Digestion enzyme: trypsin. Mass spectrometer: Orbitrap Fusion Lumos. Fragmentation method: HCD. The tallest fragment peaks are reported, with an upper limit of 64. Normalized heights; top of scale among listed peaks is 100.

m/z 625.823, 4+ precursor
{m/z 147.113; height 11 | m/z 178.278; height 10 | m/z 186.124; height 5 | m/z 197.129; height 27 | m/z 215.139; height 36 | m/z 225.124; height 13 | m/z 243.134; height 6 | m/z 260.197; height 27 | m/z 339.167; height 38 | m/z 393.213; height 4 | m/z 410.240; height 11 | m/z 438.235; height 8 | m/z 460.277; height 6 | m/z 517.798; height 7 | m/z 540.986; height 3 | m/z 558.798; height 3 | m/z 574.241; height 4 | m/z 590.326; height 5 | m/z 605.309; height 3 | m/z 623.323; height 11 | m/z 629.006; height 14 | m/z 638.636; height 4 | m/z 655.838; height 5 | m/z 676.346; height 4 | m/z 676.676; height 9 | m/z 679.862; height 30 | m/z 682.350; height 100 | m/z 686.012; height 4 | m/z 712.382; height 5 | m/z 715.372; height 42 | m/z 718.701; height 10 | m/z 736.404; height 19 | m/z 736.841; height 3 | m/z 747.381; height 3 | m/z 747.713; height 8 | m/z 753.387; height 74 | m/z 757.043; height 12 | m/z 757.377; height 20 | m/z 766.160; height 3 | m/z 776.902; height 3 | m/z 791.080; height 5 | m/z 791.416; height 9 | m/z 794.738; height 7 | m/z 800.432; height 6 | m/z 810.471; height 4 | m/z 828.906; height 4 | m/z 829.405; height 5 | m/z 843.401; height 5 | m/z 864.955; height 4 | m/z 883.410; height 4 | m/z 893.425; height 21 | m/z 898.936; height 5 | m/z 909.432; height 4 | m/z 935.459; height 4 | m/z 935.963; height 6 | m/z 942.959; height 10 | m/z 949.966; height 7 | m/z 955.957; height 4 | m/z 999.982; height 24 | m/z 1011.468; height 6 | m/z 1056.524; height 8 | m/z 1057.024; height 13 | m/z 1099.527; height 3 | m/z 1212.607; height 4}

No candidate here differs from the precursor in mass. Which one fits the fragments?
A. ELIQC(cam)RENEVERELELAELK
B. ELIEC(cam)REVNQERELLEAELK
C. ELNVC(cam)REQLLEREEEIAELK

Choice C (ELNVC(cam)REQLLEREEEIAELK).

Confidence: almost certain, 99%
Annotation:
mz,ion
147.113,y1+
215.139,a2+
225.124,b2-H2O+
243.134,b2+
260.197,y2+
339.167,b3-H2O+
438.235,b4-H2O+
460.277,y4+
558.798,y9++
574.241,internal C(cam)REQ
623.323,y10++
629.006,y15+++
679.862,y11++
682.350,y16+++
715.372,y17+++
736.404,y12++
753.387,y18+++
791.080,y19+++
791.416,y19+++ M+1
800.432,y13++
864.955,y14++
883.410,b7-H2O+
955.957,b15-NH3++
1011.468,b8-H2O+
1056.524,b17++
1057.024,b17++ M+1